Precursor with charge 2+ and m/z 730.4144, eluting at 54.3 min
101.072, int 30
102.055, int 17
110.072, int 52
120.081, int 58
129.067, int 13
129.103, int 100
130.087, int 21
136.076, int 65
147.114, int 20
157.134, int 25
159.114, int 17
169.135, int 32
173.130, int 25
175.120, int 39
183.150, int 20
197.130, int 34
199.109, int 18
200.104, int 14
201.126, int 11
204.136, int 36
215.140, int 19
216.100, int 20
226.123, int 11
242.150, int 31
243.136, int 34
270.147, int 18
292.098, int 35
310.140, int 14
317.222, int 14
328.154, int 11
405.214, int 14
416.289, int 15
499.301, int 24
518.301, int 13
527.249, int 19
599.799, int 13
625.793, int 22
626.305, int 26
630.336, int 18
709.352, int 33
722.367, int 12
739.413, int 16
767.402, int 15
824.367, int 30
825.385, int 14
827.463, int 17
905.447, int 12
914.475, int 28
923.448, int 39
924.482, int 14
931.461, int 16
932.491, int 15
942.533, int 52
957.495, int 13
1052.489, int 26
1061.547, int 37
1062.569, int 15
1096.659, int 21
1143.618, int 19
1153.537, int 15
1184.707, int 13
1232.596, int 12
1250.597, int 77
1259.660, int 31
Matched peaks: [(102.055, "immonium E"), (120.081, "immonium F"), (129.103, "y1-H2O"), (130.087, "y1-NH3"), (147.114, "y1"), (204.136, "y2"), (317.222, "y3"), (405.214, "b3"), (416.289, "y4"), (518.301, "b4"), (827.463, "y8-H2O"), (931.461, "b8"), (942.533, "y9"), (1143.618, "b10")]
Sequence: KFEIPDSNIVIGK (0.99)
Elemental formula: C67H110N16O20; Precursor mass error: +4.1 ppm; Bonds covered: 7 of 12; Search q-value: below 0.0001; Taxon: Saccharomyces cerevisiae; Order not fixed by the main ion series: K1-E3, P5-N8

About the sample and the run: The sample derives from Saccharomyces cerevisiae. Experimental condition: material: mitochondria; genotype: wild type; method: Orbitrap Exploris 480, DDA positive mode. The peptides come from proteins digested with trypsin. The method of fragmentation was HCD.